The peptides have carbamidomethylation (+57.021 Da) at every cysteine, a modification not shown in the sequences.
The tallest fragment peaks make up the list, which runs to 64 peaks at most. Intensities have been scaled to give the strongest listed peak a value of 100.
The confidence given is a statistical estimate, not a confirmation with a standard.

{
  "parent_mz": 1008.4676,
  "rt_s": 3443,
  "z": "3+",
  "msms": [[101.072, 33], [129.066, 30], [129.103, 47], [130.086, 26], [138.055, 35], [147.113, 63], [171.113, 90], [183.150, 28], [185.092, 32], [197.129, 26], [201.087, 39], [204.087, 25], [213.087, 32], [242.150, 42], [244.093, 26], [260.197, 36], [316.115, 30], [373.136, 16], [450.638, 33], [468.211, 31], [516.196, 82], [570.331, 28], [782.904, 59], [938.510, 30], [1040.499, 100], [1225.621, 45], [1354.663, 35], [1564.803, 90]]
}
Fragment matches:
| m/z | ion |
|---|---|
| 101.072 | immonium Q |
| 129.066 | internal GA |
| 129.103 | y_1-H2O |
| 130.086 | y_1-NH3 |
| 147.113 | y_1 |
| 171.113 | b_2 |
| 185.092 | internal DP-CO |
| 201.087 | internal AE |
| 213.087 | internal DP |
| 242.150 | b_3 |
| 244.093 | internal QD |
| 260.197 | y_2 |
| 316.115 | internal AED |
| 373.136 | internal GAED |
| 468.211 | b_5-H2O |
| 516.196 | internal PDSTD |
| 570.331 | y_4 |
| 782.904 | y_13^2+ |
| 938.510 | y_7 |
| 1040.499 | y_18^2+ |
| 1225.621 | y_10 |
| 1354.663 | y_11 |
| 1564.803 | y_13 |
First choice: LGAEDAGSQDPDSTDPLESEAPRDYFLK (fairly confident)
Molecular formula: C129H195N33O51 | Calculated mass: 3022.3680 Da | Precursor error: +4.3 ppm | Cleavages seen: 10 of 27 | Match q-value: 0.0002 | Source protein: E3 ubiquitin-protein ligase TRIM47 (TRIM47, F6YJP4) | Protein positions: 393-420 | Precursor neutral mass: 3022.381 Da | Residues the ladder does not order: L1-G2, E4-D10, P11-D15, P16-L17, S19-A21, P22-D24, Y25-F26

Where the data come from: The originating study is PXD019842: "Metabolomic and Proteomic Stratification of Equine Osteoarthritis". Sample origin: Equus caballus. The sample: material: synovial fluid; extract: ProteoMiner depleted. Digested with trypsin. The data come from Q Exactive.